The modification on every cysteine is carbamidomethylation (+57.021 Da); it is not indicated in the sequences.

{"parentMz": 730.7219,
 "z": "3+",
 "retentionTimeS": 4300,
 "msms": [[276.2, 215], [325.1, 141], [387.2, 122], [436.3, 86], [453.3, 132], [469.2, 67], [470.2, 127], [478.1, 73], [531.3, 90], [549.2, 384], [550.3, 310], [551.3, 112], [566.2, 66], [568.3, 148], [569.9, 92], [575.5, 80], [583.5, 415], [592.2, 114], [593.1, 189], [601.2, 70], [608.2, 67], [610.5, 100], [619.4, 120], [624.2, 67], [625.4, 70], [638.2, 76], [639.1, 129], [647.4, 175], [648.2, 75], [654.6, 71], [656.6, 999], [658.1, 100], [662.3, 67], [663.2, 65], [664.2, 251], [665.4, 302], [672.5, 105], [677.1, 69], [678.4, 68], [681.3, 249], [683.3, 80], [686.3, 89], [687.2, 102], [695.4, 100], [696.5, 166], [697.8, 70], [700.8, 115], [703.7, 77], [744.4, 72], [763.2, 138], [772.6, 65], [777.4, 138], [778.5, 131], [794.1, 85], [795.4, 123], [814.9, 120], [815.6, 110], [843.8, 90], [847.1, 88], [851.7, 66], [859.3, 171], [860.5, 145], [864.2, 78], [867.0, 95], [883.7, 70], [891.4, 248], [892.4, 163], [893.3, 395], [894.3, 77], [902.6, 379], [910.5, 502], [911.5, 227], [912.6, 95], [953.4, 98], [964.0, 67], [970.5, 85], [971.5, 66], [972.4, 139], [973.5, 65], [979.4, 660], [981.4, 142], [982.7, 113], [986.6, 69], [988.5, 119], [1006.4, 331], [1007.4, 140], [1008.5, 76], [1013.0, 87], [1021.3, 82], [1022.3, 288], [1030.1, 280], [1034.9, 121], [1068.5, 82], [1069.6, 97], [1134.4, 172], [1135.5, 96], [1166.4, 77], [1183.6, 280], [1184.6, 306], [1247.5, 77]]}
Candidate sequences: {"KLATVPSGGAAAAAAPAAAGGAAPAAE": "very likely"}
Modified residues: none | Chemical formula: C94H156N28O32 | Calculated monoisotopic mass: 2189.1440 Da | Error: -0.1 ppm | Bonds covered: 6 of 26 | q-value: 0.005 | Protein: Large ribosomal subunit protein P2C (rpp203, O14317)
Peaks accounted for: 387.2 y(4) | 568.3 y(7)-H2O | 610.5 b(6) or b(15)-H2O²⁺ | 619.4 b(15)²⁺ | 625.4 y(8)-H2O | 703.7 b(17)²⁺ | 867.0 b(22)²⁺ | 902.6 b(23)²⁺ | 953.4 y(12) or b(11) | 986.6 b(25)²⁺ | 1022.3 b(26)²⁺

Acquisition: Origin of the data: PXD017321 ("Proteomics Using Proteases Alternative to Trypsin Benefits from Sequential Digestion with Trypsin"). The biological source of the sample is Schizosaccharomyces pombe OY26. Sample conditions: strain: oy26; material: whole cell lysate; extract: in-gel digest with GluC. Digestion protease: Glu-C. Fragmentation: CID; instrument: LTQ Orbitrap Elite. Low-resolution MS/MS; allow 0.5 m/z on fragment masses.